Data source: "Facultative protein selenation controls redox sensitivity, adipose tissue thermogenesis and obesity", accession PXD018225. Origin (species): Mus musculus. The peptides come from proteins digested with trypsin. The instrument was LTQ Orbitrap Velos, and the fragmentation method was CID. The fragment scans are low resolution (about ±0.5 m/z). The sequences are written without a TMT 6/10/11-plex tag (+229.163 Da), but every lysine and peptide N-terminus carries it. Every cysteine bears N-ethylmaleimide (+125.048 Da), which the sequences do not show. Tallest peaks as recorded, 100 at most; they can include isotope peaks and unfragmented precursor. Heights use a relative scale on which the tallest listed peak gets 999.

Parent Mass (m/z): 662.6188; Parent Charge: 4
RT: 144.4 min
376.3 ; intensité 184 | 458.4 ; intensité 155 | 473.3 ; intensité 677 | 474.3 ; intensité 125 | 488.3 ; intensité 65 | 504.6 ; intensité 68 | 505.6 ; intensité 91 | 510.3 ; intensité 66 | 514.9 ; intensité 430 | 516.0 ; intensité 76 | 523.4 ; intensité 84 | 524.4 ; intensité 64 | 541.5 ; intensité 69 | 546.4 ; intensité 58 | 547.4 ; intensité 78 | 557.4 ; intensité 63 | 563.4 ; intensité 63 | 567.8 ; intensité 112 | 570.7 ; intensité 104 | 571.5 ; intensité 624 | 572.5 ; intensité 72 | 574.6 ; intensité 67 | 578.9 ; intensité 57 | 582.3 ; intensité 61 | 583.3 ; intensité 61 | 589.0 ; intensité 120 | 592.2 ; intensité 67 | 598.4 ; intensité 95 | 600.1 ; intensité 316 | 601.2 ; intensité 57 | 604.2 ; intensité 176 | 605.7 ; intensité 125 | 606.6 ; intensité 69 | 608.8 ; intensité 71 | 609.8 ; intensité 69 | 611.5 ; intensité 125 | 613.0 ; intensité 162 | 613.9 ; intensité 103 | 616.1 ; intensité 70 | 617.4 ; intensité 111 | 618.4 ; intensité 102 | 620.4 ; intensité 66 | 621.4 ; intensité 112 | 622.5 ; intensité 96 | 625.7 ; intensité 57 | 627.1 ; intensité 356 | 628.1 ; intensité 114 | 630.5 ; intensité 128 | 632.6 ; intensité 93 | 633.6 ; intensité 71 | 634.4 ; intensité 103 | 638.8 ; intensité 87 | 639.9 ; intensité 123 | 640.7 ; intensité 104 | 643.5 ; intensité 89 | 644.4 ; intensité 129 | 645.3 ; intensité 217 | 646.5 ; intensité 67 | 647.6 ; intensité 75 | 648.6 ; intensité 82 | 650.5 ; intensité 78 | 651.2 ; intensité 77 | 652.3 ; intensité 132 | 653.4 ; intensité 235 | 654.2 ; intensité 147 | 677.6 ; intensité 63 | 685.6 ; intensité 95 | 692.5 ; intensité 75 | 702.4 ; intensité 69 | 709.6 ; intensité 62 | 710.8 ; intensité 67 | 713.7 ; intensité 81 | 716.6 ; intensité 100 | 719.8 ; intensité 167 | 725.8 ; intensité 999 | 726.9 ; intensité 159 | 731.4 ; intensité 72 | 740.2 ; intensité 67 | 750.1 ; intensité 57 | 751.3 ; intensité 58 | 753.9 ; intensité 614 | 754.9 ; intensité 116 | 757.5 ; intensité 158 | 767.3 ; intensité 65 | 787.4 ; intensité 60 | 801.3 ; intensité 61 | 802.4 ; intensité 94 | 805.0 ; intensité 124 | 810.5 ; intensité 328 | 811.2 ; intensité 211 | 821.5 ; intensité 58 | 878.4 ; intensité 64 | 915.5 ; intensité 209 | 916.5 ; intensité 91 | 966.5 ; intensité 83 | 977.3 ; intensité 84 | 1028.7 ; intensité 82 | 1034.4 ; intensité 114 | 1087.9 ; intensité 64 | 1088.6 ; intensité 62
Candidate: LTFPGGLLIGCSPGFM[Oxidation]NVPK
Chance of being right: 0.98
Theoretical neutral mass: 2646.4319 Da
Mass error: +5.3 ppm
Bonds covered: 9 of 19
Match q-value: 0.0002
Organism: Mus musculus
Precursor neutral mass: 2646.446 Da
Peak identities: 376.3 (y1) | 473.3 (y2) | 611.5 (y9++) | 725.8 (y10++) | 753.9 (y11++) | 810.5 (y12++) | 802.4 (b6) | 915.5 (b7) | 1028.7 (b8) | 514.9 (b8++) | 571.5 (b9++) | 600.1 (b10++) | 757.5 (b12++) | 563.4 (a3) | 474.3 (y2 isotope) | 916.5 (b7 isotope)